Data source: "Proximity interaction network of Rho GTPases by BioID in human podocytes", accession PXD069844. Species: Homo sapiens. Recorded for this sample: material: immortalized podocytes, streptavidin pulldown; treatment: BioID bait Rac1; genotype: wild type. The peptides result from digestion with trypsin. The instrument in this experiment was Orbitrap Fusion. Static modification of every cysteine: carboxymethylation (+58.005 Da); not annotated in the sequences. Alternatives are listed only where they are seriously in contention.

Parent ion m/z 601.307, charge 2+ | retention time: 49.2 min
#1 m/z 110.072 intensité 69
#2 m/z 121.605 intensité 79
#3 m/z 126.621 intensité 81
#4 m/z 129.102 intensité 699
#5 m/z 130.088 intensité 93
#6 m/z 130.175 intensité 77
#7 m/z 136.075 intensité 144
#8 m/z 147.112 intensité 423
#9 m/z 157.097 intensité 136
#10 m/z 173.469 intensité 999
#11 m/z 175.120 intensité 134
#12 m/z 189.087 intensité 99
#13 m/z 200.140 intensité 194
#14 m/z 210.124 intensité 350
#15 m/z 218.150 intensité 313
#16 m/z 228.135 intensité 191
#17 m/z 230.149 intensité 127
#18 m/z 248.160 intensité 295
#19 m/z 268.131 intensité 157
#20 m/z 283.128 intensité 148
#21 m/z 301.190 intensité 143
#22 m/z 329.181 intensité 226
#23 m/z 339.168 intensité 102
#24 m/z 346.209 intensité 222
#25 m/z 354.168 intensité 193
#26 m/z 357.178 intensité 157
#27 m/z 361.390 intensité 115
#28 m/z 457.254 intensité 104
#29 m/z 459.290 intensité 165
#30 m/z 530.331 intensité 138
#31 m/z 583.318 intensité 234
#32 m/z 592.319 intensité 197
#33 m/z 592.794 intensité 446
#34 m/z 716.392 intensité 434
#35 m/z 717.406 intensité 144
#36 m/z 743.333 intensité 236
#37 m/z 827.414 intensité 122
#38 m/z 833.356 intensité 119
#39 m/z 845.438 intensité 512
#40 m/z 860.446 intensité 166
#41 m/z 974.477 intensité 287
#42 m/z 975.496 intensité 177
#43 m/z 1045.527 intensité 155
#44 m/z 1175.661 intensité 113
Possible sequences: {"[Formyl]-KAEEDAALQAK": "90%"}
Chemical formula: C50H84N14O20 | Monoisotopic mass: 1200.5986 Da | Intensity explained: 59% | Backbone bonds with an ion: 10 of 10 | Protein: Treacle protein (TCOF1, Q13428) | Taxon: Homo sapiens | Neutral mass: 1200.599 Da | Order not fixed by the main ion series: none
Identified fragments: {"129.102": "a(1)", "130.088": "y(1)-NH3", "147.112": "y(1)", "157.097": "b(1)", "200.140": "a(2)", "210.124": "b(2)-H2O", "218.150": "y(2)", "228.135": "b(2)", "301.190": "y(6)++", "329.181": "a(3)", "339.168": "b(3)-H2O", "346.209": "y(3)", "357.178": "b(3)", "459.290": "y(4)", "530.331": "y(5)", "592.794": "precursor-NH3++", "716.392": "y(7)", "743.333": "b(7)", "827.414": "y(8)-H2O", "845.438": "y(8)", "974.477": "y(9)", "1045.527": "y(10)"}